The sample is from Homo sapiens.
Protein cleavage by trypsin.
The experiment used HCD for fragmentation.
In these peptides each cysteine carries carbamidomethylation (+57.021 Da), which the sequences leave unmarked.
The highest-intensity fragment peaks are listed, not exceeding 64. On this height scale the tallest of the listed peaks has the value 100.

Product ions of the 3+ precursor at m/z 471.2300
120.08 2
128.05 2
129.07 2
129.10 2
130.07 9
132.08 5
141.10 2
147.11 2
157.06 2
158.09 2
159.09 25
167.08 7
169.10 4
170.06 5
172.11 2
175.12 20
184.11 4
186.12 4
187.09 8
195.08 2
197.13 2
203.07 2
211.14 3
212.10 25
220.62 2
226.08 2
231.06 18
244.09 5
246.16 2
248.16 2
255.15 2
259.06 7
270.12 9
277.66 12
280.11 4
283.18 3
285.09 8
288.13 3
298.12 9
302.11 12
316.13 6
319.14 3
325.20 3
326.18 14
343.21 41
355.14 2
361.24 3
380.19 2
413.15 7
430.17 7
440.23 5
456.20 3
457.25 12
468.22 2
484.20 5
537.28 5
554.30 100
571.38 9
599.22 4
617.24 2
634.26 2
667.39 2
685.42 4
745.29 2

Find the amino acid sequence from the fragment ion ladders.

The neutral mass calculated from the precursor m/z 471.2300 and charge 3+ is 1410.668 Da.

Reading from the C-terminal end, the y series starts at water plus a proton (19.018):
y1 175.12: +156.10 = R
y2 246.16: +71.04 = A
y3 343.21: +97.05 = P
y4 457.25: +114.04 = N
y5 554.30: +97.05 = P
y6 667.39: +113.09 = L/I
MH+ - last y ion: 744.29 = unidentified residues

From the N-terminus, the b series, with one proton (1.007) as its origin:
b2 316.13: +315.12 = a gap that could be E + W
b4 617.24: +301.11 = a gap that could be D + W
b5 745.29: +128.05 = Q

That gives (315.12 Da)(301.11 Da)QLPNPAR; these steps do not settle the rest. Mass does not tell L from I, so L stands for either.

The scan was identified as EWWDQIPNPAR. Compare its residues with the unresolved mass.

315.12 Da is EW, whose residues add up to 315.122.
301.11 Da is WD, whose residues add up to 301.106.
Peptide mass: 1410.668 Da (calculated).

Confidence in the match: confident, 99%
Matched peaks: [(554.30, "y5+"), (343.21, "y3+"), (159.09, "immonium W"), (212.10, "int(PN)"), (175.12, "y1+"), (326.18, "y3-NH3+"), (277.66, "y5++"), (302.11, "int(WD)"), (457.25, "y4+"), (298.12, "b2-H2O+"), (430.17, "int(WDQ)"), (316.13, "b2+"), (484.20, "b3-H2O+"), (537.28, "y5-NH3+"), (244.09, "int(DQ)"), (440.23, "y4-NH3+"), (184.11, "int(PN-CO)"), (169.10, "int(PA)"), (599.22, "b4-H2O+"), (325.20, "y3-H2O+"), (288.13, "a2+"), (211.14, "int(IP)"), (246.16, "y2+"), (158.09, "y1-NH3+"), (617.24, "b4+"), (141.10, "int(PA-CO)"), (220.62, "y4-NH3++"), (172.11, "y3++"), (667.39, "y6+"), (380.19, "int(PNPA)"), (745.29, "b5+")]